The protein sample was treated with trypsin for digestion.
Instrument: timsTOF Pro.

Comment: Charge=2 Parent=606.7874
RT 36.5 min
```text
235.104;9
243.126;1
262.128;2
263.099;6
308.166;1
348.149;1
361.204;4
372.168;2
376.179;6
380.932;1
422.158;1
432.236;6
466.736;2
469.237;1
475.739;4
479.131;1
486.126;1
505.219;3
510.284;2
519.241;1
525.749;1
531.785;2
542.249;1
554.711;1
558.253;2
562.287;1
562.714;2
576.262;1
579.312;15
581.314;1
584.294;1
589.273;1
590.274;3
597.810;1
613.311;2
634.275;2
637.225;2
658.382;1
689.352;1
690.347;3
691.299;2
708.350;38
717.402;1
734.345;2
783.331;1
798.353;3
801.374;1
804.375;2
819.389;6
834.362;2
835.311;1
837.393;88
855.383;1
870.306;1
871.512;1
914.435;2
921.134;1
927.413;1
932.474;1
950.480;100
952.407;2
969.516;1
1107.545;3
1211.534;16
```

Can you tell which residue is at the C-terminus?
Lysine, symbol K.

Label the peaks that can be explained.
y3 +VDK (361.204) | y4 +A (432.236) | y5 +F (579.312) | y6 +E (708.350) | y7 +E (837.393) | y8 +L (950.480) | y8^2 (475.739) | b2 +DF (263.099) | b3 +L (376.179) | b4 +E (505.219) | b5 +E (634.275) | y5-17 (562.287) | y6-18 (690.347) | y7-18 (819.389) | y8-18 (932.474) | y8-18^2 (466.736) | b7-18 (834.362) | a2 (235.104) | FLEE internal (519.241)

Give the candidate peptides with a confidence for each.
DFLEEFAVDK [99%]

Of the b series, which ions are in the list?
b2, b3, b4 and b5.